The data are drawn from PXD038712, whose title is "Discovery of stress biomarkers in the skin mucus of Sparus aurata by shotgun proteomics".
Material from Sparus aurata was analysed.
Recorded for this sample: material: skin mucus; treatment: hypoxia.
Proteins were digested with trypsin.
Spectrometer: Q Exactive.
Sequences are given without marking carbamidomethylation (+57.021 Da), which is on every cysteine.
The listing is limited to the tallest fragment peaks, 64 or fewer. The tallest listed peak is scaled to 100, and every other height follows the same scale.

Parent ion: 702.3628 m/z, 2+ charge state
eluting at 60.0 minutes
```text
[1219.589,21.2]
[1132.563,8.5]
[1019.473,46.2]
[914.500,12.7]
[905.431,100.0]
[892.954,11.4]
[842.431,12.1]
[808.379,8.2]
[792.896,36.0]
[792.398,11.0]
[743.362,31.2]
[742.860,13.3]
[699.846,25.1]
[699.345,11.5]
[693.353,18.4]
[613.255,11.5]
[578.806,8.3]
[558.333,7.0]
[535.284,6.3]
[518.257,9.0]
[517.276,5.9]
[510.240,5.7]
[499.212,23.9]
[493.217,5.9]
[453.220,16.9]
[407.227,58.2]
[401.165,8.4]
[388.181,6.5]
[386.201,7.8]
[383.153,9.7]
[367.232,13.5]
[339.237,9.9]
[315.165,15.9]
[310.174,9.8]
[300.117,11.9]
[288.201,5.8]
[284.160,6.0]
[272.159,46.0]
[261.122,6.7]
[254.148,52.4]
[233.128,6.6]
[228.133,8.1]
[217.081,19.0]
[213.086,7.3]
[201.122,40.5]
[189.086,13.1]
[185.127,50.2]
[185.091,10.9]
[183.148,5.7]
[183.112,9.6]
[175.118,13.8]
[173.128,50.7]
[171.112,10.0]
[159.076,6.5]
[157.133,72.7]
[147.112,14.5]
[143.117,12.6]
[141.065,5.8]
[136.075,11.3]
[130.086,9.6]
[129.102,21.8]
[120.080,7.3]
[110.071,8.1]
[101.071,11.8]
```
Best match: AISINPDSAQPYK
P(correct): 0.99
Modifications: none
Bond coverage: 10 of 12
Protein match: ST13 Hsp70 interacting protein (st13, A0A671VZD4)
Protein positions: 180-192
Residues the ladder does not order: A1-I2, S8-A9
What each peak is:
y1 147.112
y2 310.174
y3 407.227
y4 535.284
y6 693.353
y7 808.379
y8 905.431
y8²⁺ 453.220
y9 1019.473
y9²⁺ 510.240
y10 1132.563
y11 1219.589
b2 185.127
b3 272.159
y1-H2O 129.102
y1-NH3 130.086
y4-H2O 517.276
y4-NH3 518.257
b3-H2O 254.148
b4-H2O 367.232
a2 157.133
internal SA-H2O 141.065
internal SA 159.076
internal IS-CO 173.128
internal IS-H2O 183.112
internal PD-CO 185.091
internal IS 201.122
internal PD 213.086
internal IN 228.133
internal PY-CO 233.128
internal PY 261.122
internal PDS 300.117
internal SIN 315.165
internal PDSAQ 499.212
imm(Q) 101.071
imm(Y) 136.075